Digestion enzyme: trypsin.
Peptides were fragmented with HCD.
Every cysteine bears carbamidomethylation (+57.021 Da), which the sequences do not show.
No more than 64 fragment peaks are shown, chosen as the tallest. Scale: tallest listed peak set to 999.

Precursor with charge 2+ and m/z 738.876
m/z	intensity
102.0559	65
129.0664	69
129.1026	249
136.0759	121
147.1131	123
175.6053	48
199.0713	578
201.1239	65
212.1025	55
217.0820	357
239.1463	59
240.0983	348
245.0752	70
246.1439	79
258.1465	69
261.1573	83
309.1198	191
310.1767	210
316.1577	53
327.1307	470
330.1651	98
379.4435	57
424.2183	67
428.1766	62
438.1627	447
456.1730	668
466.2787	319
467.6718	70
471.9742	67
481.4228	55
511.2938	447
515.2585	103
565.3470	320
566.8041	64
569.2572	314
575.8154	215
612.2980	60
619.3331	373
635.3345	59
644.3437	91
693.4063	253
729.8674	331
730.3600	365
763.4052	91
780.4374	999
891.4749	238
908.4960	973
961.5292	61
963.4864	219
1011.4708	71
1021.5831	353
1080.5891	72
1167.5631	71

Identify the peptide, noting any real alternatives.
#1 [-17.0265]-QQSELQSQVRYK (99%)

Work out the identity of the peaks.
ion	m/z
imm E	102.0559
y1-H2O	129.1026
imm Y	136.0759
y1	147.1131
internal SE-H2O	199.0713
a2	212.1025
internal SE	217.0820
b2	240.0983
b3-H2O	309.1198
y2	310.1767
b3	327.1307
internal SEL	330.1651
a4	428.1766
b4-H2O	438.1627
b4	456.1730
y3	466.2787
y8++	511.2938
y4	565.3470
y9-H2O++	566.8041
b5	569.2572
y9++	575.8154
y10++	619.3331
y5	693.4063
precursor-H2O++	729.8674
precursor-NH3++	730.3600
y6-NH3	763.4052
y6	780.4374
y7-NH3	891.4749
y7	908.4960
b9	1011.4708
y8	1021.5831

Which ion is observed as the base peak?
That's y6 at m/z 780.4374, in other words the last 6 residues (SQVRYK), charge 1+.